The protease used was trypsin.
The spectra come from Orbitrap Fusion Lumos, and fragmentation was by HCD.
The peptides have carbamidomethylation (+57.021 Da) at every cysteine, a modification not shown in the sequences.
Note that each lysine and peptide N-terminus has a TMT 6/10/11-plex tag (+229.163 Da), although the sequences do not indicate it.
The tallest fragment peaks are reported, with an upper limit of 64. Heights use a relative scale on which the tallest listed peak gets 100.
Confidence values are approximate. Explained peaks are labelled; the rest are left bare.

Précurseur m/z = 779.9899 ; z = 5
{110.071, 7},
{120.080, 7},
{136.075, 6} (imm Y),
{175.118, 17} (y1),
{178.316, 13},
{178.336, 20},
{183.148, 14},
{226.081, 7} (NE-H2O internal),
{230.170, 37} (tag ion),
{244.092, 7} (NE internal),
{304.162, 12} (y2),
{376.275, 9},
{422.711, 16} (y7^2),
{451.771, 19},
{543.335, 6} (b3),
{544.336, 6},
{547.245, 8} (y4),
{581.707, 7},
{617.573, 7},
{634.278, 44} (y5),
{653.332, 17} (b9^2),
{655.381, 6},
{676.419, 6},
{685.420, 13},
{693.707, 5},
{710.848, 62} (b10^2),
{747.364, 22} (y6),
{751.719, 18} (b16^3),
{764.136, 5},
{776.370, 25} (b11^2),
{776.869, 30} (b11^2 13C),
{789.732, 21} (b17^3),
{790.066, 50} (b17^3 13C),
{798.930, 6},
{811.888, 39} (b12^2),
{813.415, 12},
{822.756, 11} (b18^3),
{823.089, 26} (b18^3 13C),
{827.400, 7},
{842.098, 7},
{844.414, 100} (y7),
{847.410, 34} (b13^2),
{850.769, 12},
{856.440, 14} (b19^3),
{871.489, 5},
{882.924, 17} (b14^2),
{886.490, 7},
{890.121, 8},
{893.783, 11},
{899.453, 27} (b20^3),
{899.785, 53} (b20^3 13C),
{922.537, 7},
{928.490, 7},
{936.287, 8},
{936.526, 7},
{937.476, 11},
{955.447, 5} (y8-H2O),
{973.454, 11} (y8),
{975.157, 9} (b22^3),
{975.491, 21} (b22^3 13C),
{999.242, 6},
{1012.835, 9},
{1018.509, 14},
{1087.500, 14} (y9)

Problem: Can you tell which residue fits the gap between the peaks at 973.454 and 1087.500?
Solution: Observed difference: 114.046. Matching residue: asparagine (N). Residue mass: 114.043.

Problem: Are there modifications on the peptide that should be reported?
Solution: None.

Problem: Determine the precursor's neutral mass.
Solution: 3894.913 Da, calculated as (m/z − 1.00728) × 5.

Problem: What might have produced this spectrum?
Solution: LAEQAERYDDMAAAMKNVTELNEPLSNEER
Reliability: 0.99
Competing matches: none

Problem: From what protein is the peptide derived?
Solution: 14-3-3 protein gamma (YWHAG, P61981), residues 13 to 42.

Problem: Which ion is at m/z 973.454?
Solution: m/z 973.454 is assigned as y8, that is, the last 8 residues (EPLSNEER), charge 1+.